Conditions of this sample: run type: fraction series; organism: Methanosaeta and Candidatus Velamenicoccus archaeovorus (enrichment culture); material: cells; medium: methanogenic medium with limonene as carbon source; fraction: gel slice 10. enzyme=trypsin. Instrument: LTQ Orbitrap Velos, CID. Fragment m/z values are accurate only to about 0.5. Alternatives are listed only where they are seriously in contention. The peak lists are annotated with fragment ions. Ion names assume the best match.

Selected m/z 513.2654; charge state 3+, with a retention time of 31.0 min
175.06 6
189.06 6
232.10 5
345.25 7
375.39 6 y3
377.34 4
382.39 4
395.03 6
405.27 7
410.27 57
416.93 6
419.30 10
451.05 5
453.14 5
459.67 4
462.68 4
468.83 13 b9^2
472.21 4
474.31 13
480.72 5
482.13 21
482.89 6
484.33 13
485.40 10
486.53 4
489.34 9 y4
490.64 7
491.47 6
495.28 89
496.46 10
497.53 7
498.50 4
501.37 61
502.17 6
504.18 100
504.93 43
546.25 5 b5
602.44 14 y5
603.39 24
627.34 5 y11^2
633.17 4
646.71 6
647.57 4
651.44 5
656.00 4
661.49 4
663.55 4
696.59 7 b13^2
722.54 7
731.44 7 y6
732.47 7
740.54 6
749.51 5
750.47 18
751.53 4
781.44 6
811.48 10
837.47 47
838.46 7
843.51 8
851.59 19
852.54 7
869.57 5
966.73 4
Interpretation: GKVNFSSSELNEVK [strong]
Chemical formula: C66H108N18O24
Theoretical neutral mass: 1536.7784 Da
Precursor mass error: -2.6 ppm
Observed mass: 1536.774 Da
Order not shown by the fragments: G1-V3, N4-F5, E12-V13